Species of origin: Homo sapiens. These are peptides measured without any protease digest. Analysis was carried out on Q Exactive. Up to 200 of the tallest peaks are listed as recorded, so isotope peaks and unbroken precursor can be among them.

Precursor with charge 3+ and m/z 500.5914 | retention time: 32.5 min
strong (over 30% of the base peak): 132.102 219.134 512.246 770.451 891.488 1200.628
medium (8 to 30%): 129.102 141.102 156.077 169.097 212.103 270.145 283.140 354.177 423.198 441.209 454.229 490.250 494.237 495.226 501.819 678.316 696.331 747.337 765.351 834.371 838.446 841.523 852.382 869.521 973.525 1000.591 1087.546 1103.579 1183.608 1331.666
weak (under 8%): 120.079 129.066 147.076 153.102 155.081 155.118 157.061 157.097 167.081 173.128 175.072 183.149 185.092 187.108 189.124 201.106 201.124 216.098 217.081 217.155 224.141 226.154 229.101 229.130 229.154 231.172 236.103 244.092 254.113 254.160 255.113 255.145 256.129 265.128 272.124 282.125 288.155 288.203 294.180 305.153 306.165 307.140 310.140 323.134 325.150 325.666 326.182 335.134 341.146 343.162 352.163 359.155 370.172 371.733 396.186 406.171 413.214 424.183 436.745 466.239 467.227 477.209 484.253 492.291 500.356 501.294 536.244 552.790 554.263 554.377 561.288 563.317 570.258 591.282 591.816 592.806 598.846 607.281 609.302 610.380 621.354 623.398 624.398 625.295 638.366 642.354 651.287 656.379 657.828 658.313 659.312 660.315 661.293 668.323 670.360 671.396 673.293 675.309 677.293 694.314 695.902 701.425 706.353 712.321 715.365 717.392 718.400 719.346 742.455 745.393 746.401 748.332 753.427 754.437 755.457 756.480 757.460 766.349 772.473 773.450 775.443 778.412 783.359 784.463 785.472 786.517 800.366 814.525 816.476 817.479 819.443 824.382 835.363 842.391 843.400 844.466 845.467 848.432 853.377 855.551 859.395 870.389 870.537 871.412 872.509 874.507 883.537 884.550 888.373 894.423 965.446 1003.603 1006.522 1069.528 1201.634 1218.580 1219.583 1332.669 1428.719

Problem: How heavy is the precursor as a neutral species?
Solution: 1498.752 Da, found by subtracting 1.00728 from the m/z and multiplying the difference by 3.

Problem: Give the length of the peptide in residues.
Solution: Residues: 12.

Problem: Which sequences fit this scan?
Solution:
* APMPPDHFYRRL [secure, 99%]

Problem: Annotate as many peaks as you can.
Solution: 1200.628 -> y9; 132.102 -> y1; 891.488 -> y6; 1331.666 -> y10; 1103.579 -> y8; 1183.608 -> y9-NH3; 169.097 -> b2; 141.102 -> a2; 1332.669 -> y10 13C; 1201.634 -> y9 13C; 1006.522 -> y7; 1428.719 -> y11; 310.140 -> internal PPD; 591.816 -> y9-H2O^2; 657.828 -> y10-NH3^2; 706.353 -> y11-NH3^2; 282.125 -> b3-H2O; 120.079 -> immonium F; 288.203 -> y2
Looks chimeric with: APNASAPSSSL (2+), giving 219.134 -> y2; 283.140 -> b3; 306.165 -> y3; 354.177 -> b4; 441.209 -> b5; 490.250 -> y5; 512.246 -> b6; 561.288 -> y6; 609.302 -> b7; 696.331 -> b8; 783.359 -> b9; 870.389 -> b10